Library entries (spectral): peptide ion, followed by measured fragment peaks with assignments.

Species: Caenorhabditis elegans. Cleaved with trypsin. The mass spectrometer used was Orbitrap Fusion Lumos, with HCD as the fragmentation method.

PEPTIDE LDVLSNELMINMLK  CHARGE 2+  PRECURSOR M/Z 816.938
112.87  6
120.08  15
136.08  11
147.11  12 "y_1"
162.59  8
175.12  9
178.24  22
185.16  9
187.15  9
197.13  12
201.12  17 "a_2"
215.10  11 "int. DV"
215.14  11
227.10  21
229.12  54 "b_2"
260.19  11 "y_2"
263.10  10
300.19  13 "a_3"
328.19  58 "b_3"
356.15  17
359.17  17 "int. MIN"
391.24  14 "y_3"
426.20  11
435.34  13
455.22  21
470.00  13
505.28  38 "y_4"
575.25  11
603.29  12
618.36  27 "y_5"
749.41  29 "y_6"
801.41  14
829.13  11
834.43  13
862.49  22 "y_7"
964.47  23
965.48  33
991.53  30 "y_8"
1078.55  37
1105.56  32 "y_9"
1177.63  25
1178.61  17
1192.61  100 "y_10"
1305.69  56 "y_11"
1306.67  28
1435.71  19
Estimated confidence: firm, 99%